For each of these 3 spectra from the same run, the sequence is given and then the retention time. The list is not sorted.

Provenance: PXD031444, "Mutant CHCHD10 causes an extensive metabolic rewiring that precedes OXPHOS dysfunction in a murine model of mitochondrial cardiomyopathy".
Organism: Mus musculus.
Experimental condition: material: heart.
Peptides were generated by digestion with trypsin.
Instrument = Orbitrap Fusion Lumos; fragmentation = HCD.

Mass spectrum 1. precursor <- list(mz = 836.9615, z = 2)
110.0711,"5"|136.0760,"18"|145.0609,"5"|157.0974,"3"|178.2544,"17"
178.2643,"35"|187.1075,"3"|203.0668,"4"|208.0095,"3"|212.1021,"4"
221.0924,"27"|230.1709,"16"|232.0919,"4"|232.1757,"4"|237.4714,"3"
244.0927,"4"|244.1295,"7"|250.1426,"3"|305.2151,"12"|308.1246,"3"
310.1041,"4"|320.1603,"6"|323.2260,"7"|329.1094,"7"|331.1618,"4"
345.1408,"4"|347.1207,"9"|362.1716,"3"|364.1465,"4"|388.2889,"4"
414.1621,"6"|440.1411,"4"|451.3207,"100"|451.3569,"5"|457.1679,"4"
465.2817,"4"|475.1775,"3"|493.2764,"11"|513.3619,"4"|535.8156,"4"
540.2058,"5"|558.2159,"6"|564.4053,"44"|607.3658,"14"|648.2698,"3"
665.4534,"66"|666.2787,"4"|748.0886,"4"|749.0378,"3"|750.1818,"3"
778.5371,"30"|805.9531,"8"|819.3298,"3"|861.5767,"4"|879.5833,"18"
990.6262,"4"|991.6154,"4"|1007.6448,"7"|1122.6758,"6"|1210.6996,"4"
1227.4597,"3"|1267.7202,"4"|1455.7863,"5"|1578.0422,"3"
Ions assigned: {"451.3207": "y1", "564.4053": "y2", "665.4534": "y3", "778.5371": "y4", "879.5833": "y5", "1007.6448": "y6", "1122.6758": "y7", "221.0924": "b2", "320.1603": "b3", "666.2787": "b7", "861.5767": "y5-H2O", "990.6262": "y6-NH3", "648.2698": "b7-H2O", "145.0609": "int. SG", "157.0974": "int. GV", "187.1075": "int. VS", "203.0668": "int. SD", "232.0919": "int. SGS", "244.0927": "int. DQ", "244.1295": "int. GVS", "331.1618": "int. VSGS", "345.1408": "int. DQT", "347.1207": "int. SGSD", "136.0760": "immonium Y", "305.2151": "whole tag"}
Peptide call: YGVSGSDQTLTIK(+304.21)
How sure: 99%
Eluted at 45.3 min

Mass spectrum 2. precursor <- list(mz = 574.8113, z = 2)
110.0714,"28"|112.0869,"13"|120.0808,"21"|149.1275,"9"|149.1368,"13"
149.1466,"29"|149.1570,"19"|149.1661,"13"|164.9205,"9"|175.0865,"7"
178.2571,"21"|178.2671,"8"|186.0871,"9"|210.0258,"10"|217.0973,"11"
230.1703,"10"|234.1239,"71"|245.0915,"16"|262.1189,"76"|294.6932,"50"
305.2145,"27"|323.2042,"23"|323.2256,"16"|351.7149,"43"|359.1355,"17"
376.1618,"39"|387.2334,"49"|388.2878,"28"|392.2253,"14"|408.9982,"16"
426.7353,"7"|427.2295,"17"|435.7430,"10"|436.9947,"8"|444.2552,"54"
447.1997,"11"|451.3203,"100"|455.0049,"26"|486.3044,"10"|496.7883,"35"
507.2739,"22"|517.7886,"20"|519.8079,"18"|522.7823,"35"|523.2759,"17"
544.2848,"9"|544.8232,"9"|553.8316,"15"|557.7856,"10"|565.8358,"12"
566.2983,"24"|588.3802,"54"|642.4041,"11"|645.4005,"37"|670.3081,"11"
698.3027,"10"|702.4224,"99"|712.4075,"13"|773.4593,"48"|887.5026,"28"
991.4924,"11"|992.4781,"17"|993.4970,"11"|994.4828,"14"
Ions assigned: {"451.3203": "y1", "588.3802": "y2", "645.4005": "y3", "702.4224": "y4", "351.7149": "y4++", "773.4593": "y5", "387.2334": "y5++", "887.5026": "y6", "444.2552": "y6++", "517.7886": "y7++", "262.1189": "b2", "376.1618": "b3", "447.1997": "b4", "698.3027": "b7", "435.7430": "y6-NH3++", "245.0915": "b2-NH3", "359.1355": "b3-NH3", "234.1239": "a2", "670.3081": "a7", "566.2983": "precursor-NH3++", "186.0871": "int. NA", "110.0714": "immonium H", "120.0808": "immonium F", "305.2145": "whole tag"}
Peptide call: NFNAGGHK(+304.21)
How sure: 99%
Eluted at 11.4 min

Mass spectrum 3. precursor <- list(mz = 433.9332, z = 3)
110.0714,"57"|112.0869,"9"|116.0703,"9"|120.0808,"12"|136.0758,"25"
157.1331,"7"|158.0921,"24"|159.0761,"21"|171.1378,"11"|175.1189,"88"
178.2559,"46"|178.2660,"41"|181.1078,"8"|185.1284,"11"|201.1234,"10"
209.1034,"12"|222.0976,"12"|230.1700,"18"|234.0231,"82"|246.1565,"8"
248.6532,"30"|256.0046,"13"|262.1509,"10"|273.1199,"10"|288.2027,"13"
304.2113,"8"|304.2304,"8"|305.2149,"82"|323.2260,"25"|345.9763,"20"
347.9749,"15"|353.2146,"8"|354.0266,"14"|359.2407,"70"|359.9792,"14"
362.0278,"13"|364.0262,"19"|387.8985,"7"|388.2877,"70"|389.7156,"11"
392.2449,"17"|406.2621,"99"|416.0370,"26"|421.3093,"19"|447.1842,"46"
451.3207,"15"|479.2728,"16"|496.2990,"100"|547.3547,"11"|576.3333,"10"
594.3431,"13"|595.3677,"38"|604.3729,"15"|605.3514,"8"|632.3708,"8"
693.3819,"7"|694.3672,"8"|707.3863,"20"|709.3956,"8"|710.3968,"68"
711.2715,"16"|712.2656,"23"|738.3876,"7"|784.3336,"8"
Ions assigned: {"175.1189": "y1", "288.2027": "y2", "359.2407": "y3", "496.2990": "y4", "248.6532": "y4++", "595.3677": "y5", "159.0761": "b2", "273.1199": "b3", "353.2146": "b4++", "158.0921": "y1-NH3", "479.2728": "y4-NH3", "604.3729": "int. GNK(+304.21)", "110.0714": "immonium H", "112.0869": "immonium R-NH3", "305.2149": "whole tag"}
Peptide call: TGNK(+304.21)VHAIR
How sure: 99%
Eluted at 10.6 min